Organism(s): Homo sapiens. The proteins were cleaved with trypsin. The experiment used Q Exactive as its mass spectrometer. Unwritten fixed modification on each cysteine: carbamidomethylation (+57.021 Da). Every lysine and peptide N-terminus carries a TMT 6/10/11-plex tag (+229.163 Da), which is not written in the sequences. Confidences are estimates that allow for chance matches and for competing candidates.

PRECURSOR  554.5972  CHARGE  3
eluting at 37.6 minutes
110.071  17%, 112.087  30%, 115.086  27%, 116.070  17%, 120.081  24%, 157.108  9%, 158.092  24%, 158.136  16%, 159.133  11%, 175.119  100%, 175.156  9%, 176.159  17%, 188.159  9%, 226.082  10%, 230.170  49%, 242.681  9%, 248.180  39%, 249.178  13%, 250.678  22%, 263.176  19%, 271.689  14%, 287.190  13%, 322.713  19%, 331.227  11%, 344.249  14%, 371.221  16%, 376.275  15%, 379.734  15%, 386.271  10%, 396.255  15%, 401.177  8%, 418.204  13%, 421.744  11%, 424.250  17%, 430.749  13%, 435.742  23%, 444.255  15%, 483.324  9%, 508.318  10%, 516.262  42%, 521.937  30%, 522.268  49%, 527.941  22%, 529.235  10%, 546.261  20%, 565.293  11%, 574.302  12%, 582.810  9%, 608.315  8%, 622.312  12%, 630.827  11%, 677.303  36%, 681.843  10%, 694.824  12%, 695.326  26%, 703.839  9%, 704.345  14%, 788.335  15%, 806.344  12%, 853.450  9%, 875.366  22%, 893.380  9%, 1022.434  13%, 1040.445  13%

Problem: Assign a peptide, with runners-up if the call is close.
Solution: RRFS[Phospho]EMQNER
Posterior probability: 99%

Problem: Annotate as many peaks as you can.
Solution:
mz,ion
175.119,y1
230.170,cleaved tag
522.268,precursor-H3PO4+++ isotope
677.303,y5
112.087,imm(R-NH3)
521.937,precursor-H3PO4+++
120.081,imm(F)
158.092,y1-NH3
875.366,y7-H3PO4
546.261,y4
263.176,b2-NH3++
788.335,y6-H2O
379.734,b4-H3PO4++
444.255,b5-H3PO4++
271.689,b2++
418.204,y3
1022.434,y8-H3PO4
806.344,y6
630.827,b8-H3PO4++
529.235,y4-NH3
386.271,b1
157.108,y1-H2O
401.177,y3-NH3

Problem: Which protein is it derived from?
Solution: Poly(A) RNA polymerase, mitochondrial (MTPAP, Q9NVV4), residues 61 to 70.

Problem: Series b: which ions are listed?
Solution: b1 and b2.

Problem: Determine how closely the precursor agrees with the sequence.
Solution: The m/z should be 554.5975 in theory, so the error is -0.6 ppm.